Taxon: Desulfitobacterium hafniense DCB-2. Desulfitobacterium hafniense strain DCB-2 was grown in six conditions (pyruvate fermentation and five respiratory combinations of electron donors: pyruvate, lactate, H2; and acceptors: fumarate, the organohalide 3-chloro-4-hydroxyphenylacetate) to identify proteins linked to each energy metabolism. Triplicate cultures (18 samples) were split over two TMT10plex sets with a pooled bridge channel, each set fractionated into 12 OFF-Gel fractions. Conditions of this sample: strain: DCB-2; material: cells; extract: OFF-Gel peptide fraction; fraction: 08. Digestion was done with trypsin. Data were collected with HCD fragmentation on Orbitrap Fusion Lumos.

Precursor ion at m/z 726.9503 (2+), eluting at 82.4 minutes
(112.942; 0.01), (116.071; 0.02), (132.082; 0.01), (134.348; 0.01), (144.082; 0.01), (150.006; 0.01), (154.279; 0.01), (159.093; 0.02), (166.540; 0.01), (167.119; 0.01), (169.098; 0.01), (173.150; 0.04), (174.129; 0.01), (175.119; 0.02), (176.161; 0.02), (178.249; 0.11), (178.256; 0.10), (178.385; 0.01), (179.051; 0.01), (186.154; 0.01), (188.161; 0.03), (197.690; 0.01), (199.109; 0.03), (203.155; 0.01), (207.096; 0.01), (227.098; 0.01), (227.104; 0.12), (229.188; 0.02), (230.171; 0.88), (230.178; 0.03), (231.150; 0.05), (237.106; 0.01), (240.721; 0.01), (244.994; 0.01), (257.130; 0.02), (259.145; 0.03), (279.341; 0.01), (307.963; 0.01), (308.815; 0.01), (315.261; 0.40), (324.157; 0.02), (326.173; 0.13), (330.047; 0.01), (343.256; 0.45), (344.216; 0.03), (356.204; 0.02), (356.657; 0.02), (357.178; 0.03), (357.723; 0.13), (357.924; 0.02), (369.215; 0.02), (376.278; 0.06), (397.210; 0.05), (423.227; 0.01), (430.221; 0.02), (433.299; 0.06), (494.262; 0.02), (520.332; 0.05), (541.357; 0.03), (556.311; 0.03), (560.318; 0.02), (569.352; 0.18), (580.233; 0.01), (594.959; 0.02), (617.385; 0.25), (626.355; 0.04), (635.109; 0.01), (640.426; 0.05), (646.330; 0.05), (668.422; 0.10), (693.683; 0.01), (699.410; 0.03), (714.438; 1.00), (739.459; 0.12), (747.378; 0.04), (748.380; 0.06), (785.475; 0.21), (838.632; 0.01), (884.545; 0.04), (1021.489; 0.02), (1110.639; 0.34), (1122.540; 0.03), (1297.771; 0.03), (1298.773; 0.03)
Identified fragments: 376.278 = y1 +K(+229.16); 433.299 = y2 +G; 520.332 = y3 +S; 617.385 = y4 +P; 714.438 = y5 +P; 357.723 = y5^2; 785.475 = y6 +A; 884.545 = y7 +V; 1110.639 = y9 +PE; 343.256 = b1 +(+229.16)-I; 569.352 = b3 +PE; 668.422 = b4 +V; 739.459 = b5 +A; 315.261 = a1; 541.357 = a3; 640.426 = a4; 169.098 = int. AP; 199.109 = int. PE-CO; 227.104 = int. PE; 326.173 = int. PEV; 397.210 = int. PEVA; 494.262 = int. PEVAP; 230.171 = cleaved tag
Hits: {"(+229.16)-IPEVAPPSGK(+229.16)": "confident, 99%"}
Elemental formula: C61[13C]8H115N13[15N]2O18
Calculated mass: 1451.8754 Da
Precursor mass error: +7.4 ppm
Intensity explained: 77%
Bond coverage: 8 of 9
Taxon: Desulfitobacterium hafniense
Precursor neutral mass: 1451.886 Da
Order taken from the database: P2-E3